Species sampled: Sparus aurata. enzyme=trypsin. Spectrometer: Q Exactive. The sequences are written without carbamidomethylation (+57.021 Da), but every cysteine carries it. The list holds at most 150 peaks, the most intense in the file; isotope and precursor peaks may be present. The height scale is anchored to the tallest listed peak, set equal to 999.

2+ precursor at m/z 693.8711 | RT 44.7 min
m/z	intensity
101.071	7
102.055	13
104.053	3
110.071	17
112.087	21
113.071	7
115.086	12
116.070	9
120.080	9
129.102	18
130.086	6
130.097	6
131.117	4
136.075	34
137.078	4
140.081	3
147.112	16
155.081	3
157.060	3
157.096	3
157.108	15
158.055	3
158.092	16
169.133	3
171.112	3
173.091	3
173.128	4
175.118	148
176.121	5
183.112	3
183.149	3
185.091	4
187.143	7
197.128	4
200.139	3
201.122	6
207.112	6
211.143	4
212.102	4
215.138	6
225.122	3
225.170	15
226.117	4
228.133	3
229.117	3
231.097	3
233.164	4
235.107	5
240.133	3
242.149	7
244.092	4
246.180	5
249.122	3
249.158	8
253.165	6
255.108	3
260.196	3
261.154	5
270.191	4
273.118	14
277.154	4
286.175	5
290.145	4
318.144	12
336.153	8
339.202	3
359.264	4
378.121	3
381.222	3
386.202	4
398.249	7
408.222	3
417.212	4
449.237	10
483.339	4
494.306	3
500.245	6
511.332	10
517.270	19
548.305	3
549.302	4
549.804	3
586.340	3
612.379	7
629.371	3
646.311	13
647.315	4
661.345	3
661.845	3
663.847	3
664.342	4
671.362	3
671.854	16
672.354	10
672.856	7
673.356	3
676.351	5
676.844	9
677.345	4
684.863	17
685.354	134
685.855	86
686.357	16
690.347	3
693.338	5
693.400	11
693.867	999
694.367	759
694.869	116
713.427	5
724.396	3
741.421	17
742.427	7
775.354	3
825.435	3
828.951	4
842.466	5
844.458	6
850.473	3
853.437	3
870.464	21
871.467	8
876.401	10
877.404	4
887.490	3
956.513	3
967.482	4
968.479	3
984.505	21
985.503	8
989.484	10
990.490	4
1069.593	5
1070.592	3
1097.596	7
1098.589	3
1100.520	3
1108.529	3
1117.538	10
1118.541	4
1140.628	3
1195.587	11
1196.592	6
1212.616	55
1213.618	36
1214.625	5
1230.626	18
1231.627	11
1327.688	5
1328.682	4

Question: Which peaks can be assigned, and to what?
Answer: 175.118 is y1 +R, 290.145 is y2 +D, 517.270 is y4 +NL, 646.311 is y5 +E, 775.354 is y6 +E, 876.401 is y7 +T, 989.484 is y8 +L, 1117.538 is y9 +Q, 1230.626 is y10 +L, 270.191 is b2 +RL, 398.249 is b3 +Q, 511.332 is b4 +L, 612.379 is b5 +T, 741.421 is b6 +E, 870.464 is b7 +E, 984.505 is b8 +N, 1097.596 is b9 +L, 549.302 is b9 2+, 1212.616 is b10 +D, 157.108 is y1-H2O, 158.092 is y1-NH3, 273.118 is y2-NH3, 386.202 is y3-NH3, 500.245 is y4-NH3, 1100.520 is y9-NH3, 253.165 is b2-NH3, 381.222 is b3-NH3, 494.306 is b4-NH3, 724.396 is b6-NH3, 853.437 is b7-NH3, 967.482 is b8-NH3, 1195.587 is b10-NH3, 483.339 is a4, 713.427 is a6, 842.466 is a7, 956.513 is a8, 1069.593 is a9, 684.863 is parent-H2O 2+, 685.354 is parent-NH3 2+, 693.867 is parent 2+, 187.143 is internal LT-CO, 197.128 is internal LT-H2O, 200.139 is internal NL-CO, 201.122 is internal LD-CO, 215.138 is internal LT, 228.133 is internal NL, 229.117 is internal LD, 231.097 is internal TE, 242.149 is internal LQ, 244.092 is internal EN, 101.071 is imm(Q), 102.055 is imm(E), 112.087 is imm(R-NH3), 176.121 is y1 13C, 549.804 is b9 2+ 13C, 647.315 is y5 13C, 685.855 is parent-NH3 2+ 13C, 686.357 is parent-NH3 2+ 13C2, 694.367 is parent 2+ 13C, 694.869 is parent 2+ 13C2, 742.427 is b6 13C, 871.467 is b7 13C, 877.404 is y7 13C, 968.479 is b8-NH3 13C, 985.503 is b8 13C, 990.490 is y8 13C, 1070.592 is a9 13C, 1118.541 is y9 13C, 1196.592 is b10-NH3 13C, 1213.618 is b10 13C, 1214.625 is b10 13C2, 1231.627 is y10 13C

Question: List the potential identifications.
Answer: RLQLTEENLDR
Estimated confidence: 0.99

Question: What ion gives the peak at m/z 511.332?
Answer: Assignment for m/z 511.332: b4, i.e. the first 4 residues (RLQL), charge 1+.